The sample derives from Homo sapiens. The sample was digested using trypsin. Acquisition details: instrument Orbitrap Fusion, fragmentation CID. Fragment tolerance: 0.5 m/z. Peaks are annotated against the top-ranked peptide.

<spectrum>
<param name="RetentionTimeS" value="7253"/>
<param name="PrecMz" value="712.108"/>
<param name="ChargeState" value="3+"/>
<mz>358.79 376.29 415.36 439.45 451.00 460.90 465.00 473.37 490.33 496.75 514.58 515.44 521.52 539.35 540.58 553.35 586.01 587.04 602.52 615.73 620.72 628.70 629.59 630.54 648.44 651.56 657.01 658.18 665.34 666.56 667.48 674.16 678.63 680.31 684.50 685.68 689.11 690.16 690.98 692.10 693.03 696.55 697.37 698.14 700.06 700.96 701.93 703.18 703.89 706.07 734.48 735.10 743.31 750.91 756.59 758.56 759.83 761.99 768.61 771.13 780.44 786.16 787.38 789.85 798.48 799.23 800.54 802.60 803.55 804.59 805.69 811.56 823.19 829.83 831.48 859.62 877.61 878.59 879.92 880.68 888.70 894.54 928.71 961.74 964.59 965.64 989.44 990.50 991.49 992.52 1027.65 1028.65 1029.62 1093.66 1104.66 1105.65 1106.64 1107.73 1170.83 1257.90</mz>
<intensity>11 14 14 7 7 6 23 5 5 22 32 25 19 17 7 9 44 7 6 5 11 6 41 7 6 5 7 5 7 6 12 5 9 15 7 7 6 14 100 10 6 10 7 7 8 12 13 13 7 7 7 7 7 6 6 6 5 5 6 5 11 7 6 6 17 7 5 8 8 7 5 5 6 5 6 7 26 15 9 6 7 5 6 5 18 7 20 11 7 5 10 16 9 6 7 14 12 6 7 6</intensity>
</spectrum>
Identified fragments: {"376.29": "y1 +K(+229.16)", "539.35": "y2 +Y", "667.48": "y3 +Q", "780.44": "y4 +L", "877.61": "y5 +P", "964.59": "y6 +S", "1093.66": "y7 +E", "358.79": "b2++ +(+229.16)-K(+229.16)E", "415.36": "b3++ +L", "928.71": "b4 +V", "465.00": "b4++", "521.52": "b5++ +I", "1170.83": "b6 +E", "586.01": "b6++", "1257.90": "b7 +S", "629.59": "b7++", "734.48": "b9++ +PL", "798.48": "b10++ +Q", "879.92": "b11++ +Y", "700.96": "y10-H2O++", "811.56": "b3-H2O", "878.59": "y5 isotope", "965.64": "y6 isotope"}
Peptide call: (+229.16)-K(+229.16)ELVIESPLQYK(+229.16) (0.99)
Elemental formula: C91[13C]12H171N18[15N]3O26
Bonds covered: 10 of 11
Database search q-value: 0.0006
Order taken from the database: K1-E2